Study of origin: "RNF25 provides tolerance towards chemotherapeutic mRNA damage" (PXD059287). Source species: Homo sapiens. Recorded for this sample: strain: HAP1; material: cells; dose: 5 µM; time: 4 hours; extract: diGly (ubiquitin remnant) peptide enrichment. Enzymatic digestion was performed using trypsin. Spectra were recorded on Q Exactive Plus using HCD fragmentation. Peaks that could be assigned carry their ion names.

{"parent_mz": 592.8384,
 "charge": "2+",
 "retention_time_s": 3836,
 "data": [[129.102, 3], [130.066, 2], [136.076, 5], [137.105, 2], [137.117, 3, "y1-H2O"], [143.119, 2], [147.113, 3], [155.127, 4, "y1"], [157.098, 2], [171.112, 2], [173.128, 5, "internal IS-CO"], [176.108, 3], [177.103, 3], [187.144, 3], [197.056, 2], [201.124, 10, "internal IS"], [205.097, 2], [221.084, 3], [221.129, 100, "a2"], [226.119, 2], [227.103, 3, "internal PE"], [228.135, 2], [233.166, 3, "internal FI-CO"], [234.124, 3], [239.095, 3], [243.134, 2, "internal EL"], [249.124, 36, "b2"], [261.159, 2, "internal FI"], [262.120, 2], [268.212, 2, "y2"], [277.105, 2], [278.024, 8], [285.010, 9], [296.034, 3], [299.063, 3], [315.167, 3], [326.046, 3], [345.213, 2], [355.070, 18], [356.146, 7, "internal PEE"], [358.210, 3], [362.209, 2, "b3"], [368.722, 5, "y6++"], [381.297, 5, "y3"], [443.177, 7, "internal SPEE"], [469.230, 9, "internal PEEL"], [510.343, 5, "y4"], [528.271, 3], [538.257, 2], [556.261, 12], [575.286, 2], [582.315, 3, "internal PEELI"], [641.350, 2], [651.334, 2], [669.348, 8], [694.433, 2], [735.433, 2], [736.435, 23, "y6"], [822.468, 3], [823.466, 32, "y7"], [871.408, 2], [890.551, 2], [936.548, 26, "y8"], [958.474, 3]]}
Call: TFISPEELIK[+8.0142] [99%]
Modifications: a heavy SILAC label on K10; Chemical formula: C49[13C]6H89N9[15N]2O17; Theoretical neutral mass: 1183.6580 Da; Error: +3.6 ppm; Backbone bonds with an ion: 7 of 9; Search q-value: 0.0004; Source protein: Rap guanine nucleotide exchange factor 1 (RAPGEF1, Q13905); Organism: Homo sapiens